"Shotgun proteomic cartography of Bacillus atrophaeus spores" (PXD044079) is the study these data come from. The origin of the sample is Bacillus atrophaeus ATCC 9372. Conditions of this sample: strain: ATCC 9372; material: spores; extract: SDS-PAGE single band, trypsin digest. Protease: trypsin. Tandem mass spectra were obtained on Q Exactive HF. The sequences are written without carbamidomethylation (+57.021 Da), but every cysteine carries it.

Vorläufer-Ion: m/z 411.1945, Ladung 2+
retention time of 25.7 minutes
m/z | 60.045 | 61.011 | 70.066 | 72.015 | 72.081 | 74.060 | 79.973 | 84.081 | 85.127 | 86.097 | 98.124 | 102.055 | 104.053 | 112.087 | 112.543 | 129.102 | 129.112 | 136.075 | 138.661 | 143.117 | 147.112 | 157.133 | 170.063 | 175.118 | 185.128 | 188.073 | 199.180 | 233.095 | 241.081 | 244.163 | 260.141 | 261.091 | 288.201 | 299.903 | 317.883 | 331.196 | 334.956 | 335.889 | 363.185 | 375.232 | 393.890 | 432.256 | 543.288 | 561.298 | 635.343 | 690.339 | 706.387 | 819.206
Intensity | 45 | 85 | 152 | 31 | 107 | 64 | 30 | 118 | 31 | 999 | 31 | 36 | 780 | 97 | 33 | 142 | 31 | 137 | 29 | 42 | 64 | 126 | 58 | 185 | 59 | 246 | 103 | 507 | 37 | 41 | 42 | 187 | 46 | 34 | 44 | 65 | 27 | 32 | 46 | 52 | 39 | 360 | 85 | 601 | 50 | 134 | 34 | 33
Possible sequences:
1. MEEGSLR	99%
PTMs: none | Chemical formula: C32H56N10O13S | Error: -0.6 ppm | Intensity explained: 65% | Bond coverage: 6 of 6 | Source protein: Aspartyl/glutamyl-tRNA(Asn/Gln) amidotransferase subunit B (gatB, A0ABM5LTF7) | Precursor neutral mass: 820.374 Da | Residues the ladder does not order: none
Fragment matches: immonium L/I (86.097) | immonium M (104.053) | y5 (561.298) | a2 (233.095) | y4 (432.256) | b2 (261.091) | y1 (175.118) | y6 (690.339) | immonium R-NH3 (112.087) | y5-H2O (543.288) | y3 (375.232) | y2 (288.201) | immonium S (60.045) | immonium E (102.055) | immonium R (129.112)